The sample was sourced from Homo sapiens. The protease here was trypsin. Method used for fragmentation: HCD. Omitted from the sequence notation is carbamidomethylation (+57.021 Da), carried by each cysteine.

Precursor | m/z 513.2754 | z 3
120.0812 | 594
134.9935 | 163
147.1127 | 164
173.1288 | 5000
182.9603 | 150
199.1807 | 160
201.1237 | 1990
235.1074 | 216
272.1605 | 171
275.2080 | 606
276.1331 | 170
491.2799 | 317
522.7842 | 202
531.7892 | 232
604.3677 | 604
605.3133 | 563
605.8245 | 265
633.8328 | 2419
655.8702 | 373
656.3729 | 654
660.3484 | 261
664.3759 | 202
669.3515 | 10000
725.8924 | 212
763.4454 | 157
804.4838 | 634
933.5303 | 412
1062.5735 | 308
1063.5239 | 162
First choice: SLAGFQ[+0.9840]ESILTDKK [firm]
Calculated monoisotopic mass: 1536.8035 Da
Matched intensity: 89%
Backbone bonds with an ion: 10 of 13
Source protein: Conserved oligomeric Golgi complex subunit 7 (COG7, P83436)
Taxon: Homo sapiens
What each peak is:
ion	m/z
imm(F)	120.0812
y1+	147.1127
a2+	173.1288
b2+	201.1237
b3+	272.1605
y2+	275.2080
int. AGF	276.1331
y4+	491.2799
y9-H2O++	522.7842
y9++	531.7892
y5+	604.3677
y11++	633.8328
y12-H2O++	660.3484
y12++	669.3515
y13++	725.8924
y7+	804.4838
y8+	933.5303
y9+	1062.5735